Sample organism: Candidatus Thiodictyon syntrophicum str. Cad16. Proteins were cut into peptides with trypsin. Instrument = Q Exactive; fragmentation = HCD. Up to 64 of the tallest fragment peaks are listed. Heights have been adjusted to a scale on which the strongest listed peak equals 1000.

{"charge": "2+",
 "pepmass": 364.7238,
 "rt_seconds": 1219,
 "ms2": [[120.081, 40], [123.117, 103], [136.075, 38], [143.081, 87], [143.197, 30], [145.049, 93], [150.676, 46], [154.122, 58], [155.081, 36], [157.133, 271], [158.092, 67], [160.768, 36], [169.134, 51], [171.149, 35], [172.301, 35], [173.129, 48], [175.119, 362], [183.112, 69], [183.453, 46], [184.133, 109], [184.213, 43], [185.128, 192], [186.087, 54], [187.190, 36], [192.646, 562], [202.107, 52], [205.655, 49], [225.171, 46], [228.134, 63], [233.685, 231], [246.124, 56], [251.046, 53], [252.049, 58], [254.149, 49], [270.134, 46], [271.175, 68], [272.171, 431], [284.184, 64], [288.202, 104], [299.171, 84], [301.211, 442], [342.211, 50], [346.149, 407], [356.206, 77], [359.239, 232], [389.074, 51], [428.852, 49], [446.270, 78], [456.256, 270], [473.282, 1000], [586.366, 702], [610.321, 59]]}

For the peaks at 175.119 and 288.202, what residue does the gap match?
The gap amounts to 113.083; the matching residue is leucine or isoleucine (L/I) at residue mass 113.084.

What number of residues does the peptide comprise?
Residues: 7.

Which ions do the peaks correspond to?
y4 473.282 | y5 586.366 | y1 175.119 | int AL-CO 157.133 | y4-NH3 456.256 | y3 359.239 | int AL 185.128 | y2 288.202 | b2 143.081 | int ALN 299.171 | p-NH3++ 356.206 | y2-NH3 271.175 | y1-NH3 158.092 | int LN 228.134 | int NA 186.087 | y3-NH3 342.211

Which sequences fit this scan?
{"AALNAIR": "98%"}

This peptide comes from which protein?
Fe-S cluster assembly ATPase SufC (THSYN_06855, A0A2K8U5M5), residues 101 to 107.